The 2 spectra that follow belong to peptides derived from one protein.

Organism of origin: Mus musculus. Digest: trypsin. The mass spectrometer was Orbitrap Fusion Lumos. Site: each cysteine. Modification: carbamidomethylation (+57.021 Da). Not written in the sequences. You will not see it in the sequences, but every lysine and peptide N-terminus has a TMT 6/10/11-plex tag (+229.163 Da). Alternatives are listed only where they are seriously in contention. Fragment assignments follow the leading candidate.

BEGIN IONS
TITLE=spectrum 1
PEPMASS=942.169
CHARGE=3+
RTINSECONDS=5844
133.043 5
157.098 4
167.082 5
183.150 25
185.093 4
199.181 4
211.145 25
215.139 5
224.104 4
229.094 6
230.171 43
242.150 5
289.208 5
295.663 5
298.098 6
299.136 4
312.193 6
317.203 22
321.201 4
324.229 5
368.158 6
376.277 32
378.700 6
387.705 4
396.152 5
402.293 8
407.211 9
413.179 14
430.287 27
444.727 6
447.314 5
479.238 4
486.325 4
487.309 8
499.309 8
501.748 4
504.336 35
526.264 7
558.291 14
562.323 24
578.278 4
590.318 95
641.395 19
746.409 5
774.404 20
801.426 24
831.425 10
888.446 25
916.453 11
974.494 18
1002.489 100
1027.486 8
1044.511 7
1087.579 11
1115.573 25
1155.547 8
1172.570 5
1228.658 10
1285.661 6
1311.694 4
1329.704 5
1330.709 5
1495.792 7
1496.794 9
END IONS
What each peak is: 376.277 [y1 +K] | 504.336 [y2 +Q] | 641.395 [y3 +H] | 321.201 [y3 2+] | 801.426 [y4 +C] | 916.453 [y5 +D] | 1044.511 [y6 +Q] | 1172.570 [y7 +Q] | 1285.661 [y8 +L] | 1495.792 [y10 +PL] | 317.203 [b1 +S] | 430.287 [b2 +L] | 590.318 [b3 +C] | 774.404 [b5 +PS] | 831.425 [b6 +G] | 888.446 [b7 +G] | 1002.489 [b8 +N] | 1115.573 [b9 +I] | 1228.658 [b10 +L] | 1329.704 [b11 +T] | 486.325 [y2-H2O] | 487.309 [y2-NH3] | 1027.486 [y6-NH3] | 1155.547 [y7-NH3] | 578.278 [y7-NH3 2+] | 1311.694 [b11-H2O] | 289.208 [a1] | 402.293 [a2] | 562.323 [a3] | 746.409 [a5] | 974.494 [a8] | 1087.579 [a9] | 157.098 [PS-CO internal] | 167.082 [PS-H2O internal] | 183.150 [PL-CO internal] | 185.093 [PS internal] | 211.145 [PL internal] | 215.139 [LT internal] | 229.094 [GGN internal] | 242.150 [LQ internal] | 298.098 [CH internal] | 299.136 [PSGG internal] | 312.193 [LTP internal] | 324.229 [PLL internal] | 413.179 [PSGGN internal] | 526.264 [PSGGNI internal] | 133.043 [immonium C(cam)] | 230.171 [whole tag] | 1330.709 [b11 M+1] | 1496.794 [y10 M+1]
Best hit: SLCPSGGNILTPLLQQDCHQK [very high]

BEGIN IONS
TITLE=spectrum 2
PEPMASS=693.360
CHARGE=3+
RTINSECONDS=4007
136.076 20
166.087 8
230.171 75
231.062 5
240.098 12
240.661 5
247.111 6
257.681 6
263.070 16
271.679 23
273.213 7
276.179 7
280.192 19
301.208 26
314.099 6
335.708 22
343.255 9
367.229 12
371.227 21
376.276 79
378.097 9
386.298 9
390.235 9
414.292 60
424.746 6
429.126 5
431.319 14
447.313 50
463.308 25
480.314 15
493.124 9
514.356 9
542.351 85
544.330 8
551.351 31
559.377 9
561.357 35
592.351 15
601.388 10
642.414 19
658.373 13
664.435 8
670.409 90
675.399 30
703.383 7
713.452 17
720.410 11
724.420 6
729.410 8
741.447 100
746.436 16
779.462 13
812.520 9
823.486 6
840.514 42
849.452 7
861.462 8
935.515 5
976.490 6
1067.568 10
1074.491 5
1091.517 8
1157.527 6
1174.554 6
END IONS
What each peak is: 376.276 [y1 +K] | 447.313 [y2 +A] | 561.357 [y3 +N] | 675.399 [y4 +N] | 746.436 [y5 +A] | 861.462 [y6 +D] | 976.490 [y7 +D] | 1091.517 [y8 +D] | 301.208 [b1 +A] | 414.292 [b2 +L] | 542.351 [b3 +Q] | 670.409 [b4 +Q] | 741.447 [b5 +A] | 840.514 [b6 +V] | 544.330 [y3-NH3] | 658.373 [y4-NH3] | 729.410 [y5-NH3] | 1074.491 [y8-NH3] | 1174.554 [y9-CH4SO] | 724.420 [b5-NH3] | 823.486 [b6-NH3] | 273.213 [a1] | 386.298 [a2] | 514.356 [a3] | 642.414 [a4] | 713.452 [a5] | 812.520 [a6] | 231.062 [DD internal] | 247.111 [VM[+15.9949] internal] | 263.070 [M[+15.9949]D internal] | 378.097 [M[+15.9949]DD internal] | 493.124 [M[+15.9949]DDD internal] | 230.171 [whole tag]
Best hit: ALQQAVM[+15.9949]DDDANNAK [very high]

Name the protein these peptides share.
CD81 antigen (Cd81, P35762).

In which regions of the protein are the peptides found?
ALQQAVMDDDANNAK (130-144), SLCPSGGNILTPLLQQDCHQK (173-193).

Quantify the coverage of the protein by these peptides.
36/236 residues (15%).